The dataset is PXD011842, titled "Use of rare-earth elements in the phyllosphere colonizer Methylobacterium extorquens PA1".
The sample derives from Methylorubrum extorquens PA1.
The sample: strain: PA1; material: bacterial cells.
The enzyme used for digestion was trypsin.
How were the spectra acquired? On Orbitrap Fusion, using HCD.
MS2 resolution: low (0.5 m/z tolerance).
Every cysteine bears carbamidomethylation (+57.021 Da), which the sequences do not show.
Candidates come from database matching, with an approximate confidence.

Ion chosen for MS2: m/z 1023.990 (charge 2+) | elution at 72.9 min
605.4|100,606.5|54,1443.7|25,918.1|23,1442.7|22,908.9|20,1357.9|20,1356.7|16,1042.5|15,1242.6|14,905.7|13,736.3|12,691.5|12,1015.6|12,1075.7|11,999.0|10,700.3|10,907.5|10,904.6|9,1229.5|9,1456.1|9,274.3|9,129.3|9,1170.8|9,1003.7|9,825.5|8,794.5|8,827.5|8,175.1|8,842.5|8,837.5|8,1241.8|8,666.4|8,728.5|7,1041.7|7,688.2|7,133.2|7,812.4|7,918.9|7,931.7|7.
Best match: GGVCAFVDAEHALDPVYAR (confidence 0.99)
Modifications: only the fixed ones
Theoretical neutral mass: 2045.9629 Da
Intensity explained: 40%
Backbone bonds with an ion: 9 of 18
Source protein: Protein RecA (recA, A0A1S1P431)
Protein's organism: Methylorubrum extorquens
Order taken from the database: G1-C4, A5-F6, A12-D14, P15-A18
Fragment annotation:
y1+: 175.1
y5+: 605.4
y8+: 904.6
y9+: 1041.7
y10+: 1170.8
y11+: 1241.8
y12+: 1356.7
y13++: 728.5
y15++: 837.5
b7+: 691.5
b14+: 1442.7
b14+ 13C: 1443.7